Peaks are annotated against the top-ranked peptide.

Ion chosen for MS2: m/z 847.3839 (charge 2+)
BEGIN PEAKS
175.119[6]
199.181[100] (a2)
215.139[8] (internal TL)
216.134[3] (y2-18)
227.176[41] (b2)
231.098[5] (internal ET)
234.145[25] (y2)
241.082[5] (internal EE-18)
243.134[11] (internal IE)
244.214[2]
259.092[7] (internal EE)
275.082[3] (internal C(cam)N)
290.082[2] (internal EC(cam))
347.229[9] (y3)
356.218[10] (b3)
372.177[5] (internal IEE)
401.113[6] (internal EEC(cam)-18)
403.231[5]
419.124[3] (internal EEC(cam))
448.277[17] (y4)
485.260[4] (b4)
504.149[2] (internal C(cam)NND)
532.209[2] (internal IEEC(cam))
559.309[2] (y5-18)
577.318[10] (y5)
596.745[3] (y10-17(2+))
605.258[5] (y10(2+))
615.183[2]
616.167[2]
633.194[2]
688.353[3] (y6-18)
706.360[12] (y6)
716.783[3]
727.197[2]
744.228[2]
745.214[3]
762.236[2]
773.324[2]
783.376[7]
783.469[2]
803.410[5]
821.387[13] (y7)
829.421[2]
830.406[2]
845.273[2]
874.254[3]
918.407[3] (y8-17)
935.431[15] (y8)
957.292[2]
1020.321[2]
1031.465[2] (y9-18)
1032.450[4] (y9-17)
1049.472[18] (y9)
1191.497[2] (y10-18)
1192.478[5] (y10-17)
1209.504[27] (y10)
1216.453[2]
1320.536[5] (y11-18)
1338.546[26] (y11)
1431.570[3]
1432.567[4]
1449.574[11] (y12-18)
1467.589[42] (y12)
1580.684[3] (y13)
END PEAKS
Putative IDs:
1. IIEEC(cam)NNDEETLSK (99%)
Modifications: carbamidomethylation on C5
Formula: C68H112N18O30S
Error: +1.2 ppm
Backbone bonds with an ion: 12 of 13
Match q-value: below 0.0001
Measured neutral mass: 1692.753 Da

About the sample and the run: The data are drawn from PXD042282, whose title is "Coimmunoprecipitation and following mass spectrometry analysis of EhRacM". Origin (species): Entamoeba histolytica HM-1:IMSS. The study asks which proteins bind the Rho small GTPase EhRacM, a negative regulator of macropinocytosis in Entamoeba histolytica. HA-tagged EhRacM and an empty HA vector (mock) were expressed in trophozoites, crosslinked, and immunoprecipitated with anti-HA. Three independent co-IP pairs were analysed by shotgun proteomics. Conditions of this sample: strain: HM-1:IMSS; material: trophozoites; genotype: empty vector (pEhEx-HA mock); treatment: DSP crosslinking; medium: BIS medium; extract: anti-HA co-immunoprecipitation eluate. The protease here was trypsin. Acquisition instrument: Orbitrap Fusion Lumos.